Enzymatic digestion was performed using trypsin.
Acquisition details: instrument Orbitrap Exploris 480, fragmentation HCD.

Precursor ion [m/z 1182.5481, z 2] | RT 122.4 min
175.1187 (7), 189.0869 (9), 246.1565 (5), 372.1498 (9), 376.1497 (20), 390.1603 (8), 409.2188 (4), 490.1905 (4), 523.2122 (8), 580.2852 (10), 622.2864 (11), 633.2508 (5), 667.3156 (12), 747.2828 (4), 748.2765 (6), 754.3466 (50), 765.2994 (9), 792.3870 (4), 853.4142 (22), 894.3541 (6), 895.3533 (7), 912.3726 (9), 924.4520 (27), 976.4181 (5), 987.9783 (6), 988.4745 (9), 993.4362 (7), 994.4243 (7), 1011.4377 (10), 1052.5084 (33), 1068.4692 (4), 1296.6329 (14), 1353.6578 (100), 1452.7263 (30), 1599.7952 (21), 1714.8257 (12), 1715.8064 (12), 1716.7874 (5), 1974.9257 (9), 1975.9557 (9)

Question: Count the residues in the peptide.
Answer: It has 22 residues.

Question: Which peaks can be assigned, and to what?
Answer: 175.12 = y(1); 246.16 = y(2); 409.22 = y(3); 580.29 = y(5); 667.32 = y(6); 754.35 = y(7); 853.41 = y(8); 924.45 = y(9); 1052.51 = y(10); 1296.63 = y(12); 1353.66 = y(13); 1452.73 = y(14); 1599.80 = y(15); 1714.83 = y(16); 1974.93 = y(18); 987.98 = y(18)++; 189.09 = b(2); 390.16 = b(4); 765.30 = b(7); 912.37 = b(8); 1011.44 = b(9); 1068.47 = b(10); 372.15 = b(4)-H2O; 633.25 = b(6)-NH3; 748.28 = b(7)-NH3; 894.35 = b(8)-H2O; 895.35 = b(8)-NH3; 993.44 = b(9)-H2O; 994.42 = b(9)-NH3; 376.15 = PYD internal; 490.19 = NPYD internal; 622.29 = PYDFV internal; 988.47 = y(18)++ isotope

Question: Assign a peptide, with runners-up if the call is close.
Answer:
* STSNPYDFVGLMQAVSSGNYAR 99%

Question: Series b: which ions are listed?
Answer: b2, b4, b7, b8, b9 and b10.

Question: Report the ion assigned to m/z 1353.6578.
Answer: m/z 1353.6578 corresponds to y(13), i.e. the last 13 residues (GLMQAVSSGNYAR), charge 1+.

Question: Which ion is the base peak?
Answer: The peak at m/z 1353.6578 is assigned to y(13), which represents the last 13 residues (GLMQAVSSGNYAR), charge 1+.